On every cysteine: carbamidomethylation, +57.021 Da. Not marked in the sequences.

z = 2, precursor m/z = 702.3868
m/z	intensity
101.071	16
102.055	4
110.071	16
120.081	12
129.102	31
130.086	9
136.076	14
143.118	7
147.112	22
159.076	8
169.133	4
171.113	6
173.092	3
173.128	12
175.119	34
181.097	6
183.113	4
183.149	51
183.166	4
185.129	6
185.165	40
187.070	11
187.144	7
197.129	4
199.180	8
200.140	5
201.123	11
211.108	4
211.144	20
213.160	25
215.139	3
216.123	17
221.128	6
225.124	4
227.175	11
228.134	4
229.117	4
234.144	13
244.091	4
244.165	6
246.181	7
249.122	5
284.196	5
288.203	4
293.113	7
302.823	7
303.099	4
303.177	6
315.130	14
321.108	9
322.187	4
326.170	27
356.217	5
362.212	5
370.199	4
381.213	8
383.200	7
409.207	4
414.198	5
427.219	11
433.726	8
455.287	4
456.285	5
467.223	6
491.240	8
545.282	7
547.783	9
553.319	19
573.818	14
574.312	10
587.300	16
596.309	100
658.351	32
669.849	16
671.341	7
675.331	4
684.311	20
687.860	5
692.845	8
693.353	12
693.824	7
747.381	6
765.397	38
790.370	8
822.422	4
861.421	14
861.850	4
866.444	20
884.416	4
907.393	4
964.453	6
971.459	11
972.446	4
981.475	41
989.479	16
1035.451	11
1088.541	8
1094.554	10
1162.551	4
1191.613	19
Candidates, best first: {"LVPIDTPDHLQR": "99%"}
Elemental formula: C62H102N18O19 | Calculated monoisotopic mass: 1402.7569 Da | Error: +1.6 ppm | Share of listed intensity explained: 41% | Cleavages seen: 8 of 11 | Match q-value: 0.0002 | Organism: Mus musculus
Ion assignments:
ion	m/z
y10(2+)	596.309
y8	981.475
a2	185.165
y6	765.397
y1	175.119
int(PID)	326.170
b2	213.160
y7	866.444
y4	553.319
y10	1191.613
immonium H	110.071
y10-H2O(2+)	587.300
immonium Q	101.071
int(PIDT)	427.219
y9	1094.554
y9(2+)	547.783
y8(2+)	491.240
y7(2+)	433.726
y6(2+)	383.200
y2	303.177
y6-H2O	747.381
y8-NH3	964.453

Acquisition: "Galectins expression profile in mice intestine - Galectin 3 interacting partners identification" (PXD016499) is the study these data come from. Organism(s): Mus musculus. The sample: strain: C57BL/6; material: jejunum enterocytes. The digest was prepared with trypsin. Spectra were acquired by HCD fragmentation.